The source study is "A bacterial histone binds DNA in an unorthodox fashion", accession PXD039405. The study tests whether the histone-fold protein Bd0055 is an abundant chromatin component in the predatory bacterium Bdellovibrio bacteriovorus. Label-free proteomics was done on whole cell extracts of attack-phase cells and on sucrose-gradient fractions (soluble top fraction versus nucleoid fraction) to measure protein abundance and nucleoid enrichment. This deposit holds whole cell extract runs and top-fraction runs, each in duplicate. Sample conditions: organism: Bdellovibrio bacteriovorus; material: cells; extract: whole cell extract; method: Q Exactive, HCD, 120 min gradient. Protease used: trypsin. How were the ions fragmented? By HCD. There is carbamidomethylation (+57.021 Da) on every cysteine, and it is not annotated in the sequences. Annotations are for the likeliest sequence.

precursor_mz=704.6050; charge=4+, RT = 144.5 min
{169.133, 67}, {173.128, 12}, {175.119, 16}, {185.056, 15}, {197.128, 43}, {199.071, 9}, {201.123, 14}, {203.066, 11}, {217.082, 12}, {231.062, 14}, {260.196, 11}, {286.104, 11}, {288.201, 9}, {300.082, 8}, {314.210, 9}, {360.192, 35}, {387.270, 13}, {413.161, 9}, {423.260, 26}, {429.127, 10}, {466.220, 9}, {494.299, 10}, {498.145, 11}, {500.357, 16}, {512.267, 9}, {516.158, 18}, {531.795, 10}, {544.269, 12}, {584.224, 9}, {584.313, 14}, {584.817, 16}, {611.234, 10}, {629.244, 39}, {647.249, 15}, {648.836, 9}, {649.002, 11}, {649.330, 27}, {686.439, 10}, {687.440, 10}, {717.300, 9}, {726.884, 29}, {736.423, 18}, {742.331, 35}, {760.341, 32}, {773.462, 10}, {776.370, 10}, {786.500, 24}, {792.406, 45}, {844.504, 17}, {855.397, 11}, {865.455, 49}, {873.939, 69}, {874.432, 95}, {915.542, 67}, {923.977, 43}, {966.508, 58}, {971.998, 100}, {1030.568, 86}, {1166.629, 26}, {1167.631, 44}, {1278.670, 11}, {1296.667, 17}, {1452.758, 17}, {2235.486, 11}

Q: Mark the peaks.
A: 175.119 (y1 +R), 288.201 (y2 +L), 387.270 (y3 +V), 500.357 (y4 +L), 686.439 (y5 +W), 773.462 (y6 +S), 844.504 (y7 +A), 915.542 (y8 +A), 1030.568 (y9 +N[+0.9840]), 1167.631 (y10 +H), 584.313 (y10++), 1296.667 (y11 +E), 648.836 (y11++), 1452.758 (y13 +GV), 726.884 (y13++), 792.406 (y14++ +M), 873.939 (y15++ +Y), 971.998 (y17++ +PV), 231.062 (b2 +DD), 647.249 (b6), 760.341 (b7 +L), 1278.670 (y11-H2O), 300.082 (b3-H2O), 429.127 (b4-H2O), 516.158 (b5-H2O), 629.244 (b6-H2O), 742.331 (b7-H2O), 855.397 (b8-H2O), 203.066 (a2), 169.133 (int(PV-CO)), 173.128 (int(SL-CO)), 197.128 (int(PV)), 199.071 (int(SE-H2O)), 201.123 (int(SL)), 217.082 (int(SE)), 314.210 (int(SLL)), 360.192 (int(PVY)), 584.817 (y10++ M+1)

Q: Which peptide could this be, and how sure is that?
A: DDSESLLLPVYMGVEHN[+0.9840]AASWLVLR
Posterior probability: 0.99
Alternatives: none

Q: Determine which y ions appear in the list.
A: y1, y2, y3, y4, y5, y6, y7, y8, y9, y10, y11, y13, y14, y15 and y17.

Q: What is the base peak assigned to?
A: m/z 971.998 is identified as y17++, representing the last 17 residues (PVYMGVEHNAASWLVLR), charge 2+.

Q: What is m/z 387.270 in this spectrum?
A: The ion at m/z 387.270 is y3, corresponding to the last 3 residues (VLR), charge 1+.